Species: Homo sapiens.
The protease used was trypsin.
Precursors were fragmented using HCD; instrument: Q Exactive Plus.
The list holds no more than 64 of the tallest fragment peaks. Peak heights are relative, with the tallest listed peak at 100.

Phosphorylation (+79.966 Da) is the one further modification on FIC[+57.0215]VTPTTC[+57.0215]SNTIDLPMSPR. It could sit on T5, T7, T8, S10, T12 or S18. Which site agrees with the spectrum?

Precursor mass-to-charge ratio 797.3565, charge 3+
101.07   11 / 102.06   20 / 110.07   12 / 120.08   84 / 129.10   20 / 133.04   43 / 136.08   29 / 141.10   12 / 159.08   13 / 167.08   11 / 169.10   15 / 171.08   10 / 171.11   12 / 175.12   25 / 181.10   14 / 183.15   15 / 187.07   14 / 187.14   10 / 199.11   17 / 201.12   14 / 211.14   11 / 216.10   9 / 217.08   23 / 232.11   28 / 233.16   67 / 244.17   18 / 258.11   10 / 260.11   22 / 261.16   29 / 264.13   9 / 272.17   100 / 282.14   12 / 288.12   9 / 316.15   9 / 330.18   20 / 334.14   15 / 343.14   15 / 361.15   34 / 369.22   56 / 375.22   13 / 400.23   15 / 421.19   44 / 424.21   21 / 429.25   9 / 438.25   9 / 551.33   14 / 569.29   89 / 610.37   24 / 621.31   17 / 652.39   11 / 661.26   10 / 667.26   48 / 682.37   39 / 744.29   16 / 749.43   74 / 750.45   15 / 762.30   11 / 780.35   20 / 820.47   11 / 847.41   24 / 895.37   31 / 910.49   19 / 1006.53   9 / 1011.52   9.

Compatible with y5 at 667.26, y6 at 780.35 and y7 at 895.37: S18. Not compatible: T12. S18 fits y5 at 667.26, y6 at 780.35 and y7 at 895.37; the alternative, S10, fails to. S18, not T8, is consistent with y5 at 667.26, y6 at 780.35 and y7 at 895.37. FIC[+57.0215]VTPTTC[+57.0215]SNTIDLPMS[+79.9663]PR, modified at S18.

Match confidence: near certain, 99%
Assignments: 120.08 [imm. F], 133.04 [imm. C(cam)], 171.11 [int(TP-CO)], 175.12 [y1], 181.10 [int(TP-H2O)], 183.15 [int(LP-CO)], 199.11 [int(TP)], 201.12 [int(VT)], 211.14 [int(LP)], 216.10 [int(NT)], 232.11 [int(C[+57.0215]V-CO)], 233.16 [a2], 260.11 [int(C[+57.0215]V)], 261.16 [b2], 272.17 [y2], 334.14 [y5^2], 343.14 [int(C[+57.0215]VT-H2O)], 361.15 [int(C[+57.0215]VT)], 421.19 [b3], 569.29 [y5-H3PO4], 621.31 [b5], 661.26 [int(PTTC[+57.0215]SN)], 667.26 [y5], 682.37 [y6-H3PO4], 780.35 [y6], 895.37 [y7], 910.49 [y8-H3PO4]